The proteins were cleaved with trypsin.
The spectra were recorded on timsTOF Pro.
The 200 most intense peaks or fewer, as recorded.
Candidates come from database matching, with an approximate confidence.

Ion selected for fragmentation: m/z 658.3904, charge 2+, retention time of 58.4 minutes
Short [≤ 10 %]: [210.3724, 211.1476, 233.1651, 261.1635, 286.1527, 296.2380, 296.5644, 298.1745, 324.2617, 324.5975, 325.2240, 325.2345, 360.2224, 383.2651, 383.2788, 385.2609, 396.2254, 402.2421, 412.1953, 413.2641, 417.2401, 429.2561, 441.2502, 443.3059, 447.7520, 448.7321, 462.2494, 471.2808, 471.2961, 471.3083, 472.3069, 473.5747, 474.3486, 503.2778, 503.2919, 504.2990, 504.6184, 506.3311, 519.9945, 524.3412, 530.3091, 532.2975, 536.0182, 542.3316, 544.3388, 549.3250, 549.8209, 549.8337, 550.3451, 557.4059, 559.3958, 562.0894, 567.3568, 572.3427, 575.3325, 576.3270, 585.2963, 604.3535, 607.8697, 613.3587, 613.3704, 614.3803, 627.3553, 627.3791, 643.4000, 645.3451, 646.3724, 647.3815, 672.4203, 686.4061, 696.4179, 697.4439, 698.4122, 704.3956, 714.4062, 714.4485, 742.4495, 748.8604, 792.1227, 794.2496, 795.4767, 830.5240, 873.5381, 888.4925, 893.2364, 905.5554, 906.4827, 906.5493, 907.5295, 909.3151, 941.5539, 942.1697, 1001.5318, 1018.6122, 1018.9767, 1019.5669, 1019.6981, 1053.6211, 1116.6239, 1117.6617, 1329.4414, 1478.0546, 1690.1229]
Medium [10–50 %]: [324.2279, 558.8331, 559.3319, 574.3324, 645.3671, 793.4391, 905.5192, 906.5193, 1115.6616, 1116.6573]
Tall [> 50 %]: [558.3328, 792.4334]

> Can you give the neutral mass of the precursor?
By the relation M = (m/z − 1.00728) × 2, M is 1314.766 Da.

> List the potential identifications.
TVPILFAATVQR (99%)

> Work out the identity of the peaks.
y2-NH3 (286.1527), b3 (298.1745), PIL internal (324.2279), y3 (402.2421), PILF internal (471.2961), y4 (503.2919), y4 isotope (504.2990), b5-H2O (506.3311), b5 (524.3412), PILFA internal (542.3316), y10-H2O²⁺ (549.3250), y10-NH3²⁺ (549.8209), y10²⁺ (558.3328), y10²⁺ isotope (558.8331), y10²⁺ 2nd isotope (559.3319), y5 (574.3324), y5 isotope (575.3325), y11²⁺ (607.8697), PILFAA internal (613.3704), y6-H2O (627.3553), y6 (645.3671), y6 isotope (646.3724), y6 2nd isotope (647.3815), b7 (742.4495), y7 (792.4334), y7 isotope (793.4391), b8-H2O (795.4767), y8-NH3 (888.4925), y8 (905.5192), y8 isotope (906.5193), y8 2nd isotope (907.5295), y9 (1018.6122), y10 (1115.6616), y10 isotope (1116.6573), y10 2nd isotope (1117.6617)

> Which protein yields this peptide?
Arachidonate--CoA ligase (SLC27A4, Q0VCQ2), residues 75 to 86.

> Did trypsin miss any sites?
Missed sites: 0.

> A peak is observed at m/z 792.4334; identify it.
At m/z 792.4334: y7, corresponding to the last 7 residues (FAATVQR), charge 1+.

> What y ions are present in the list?
y3, y4, y5, y6, y7, y8, y9, y10 and y11.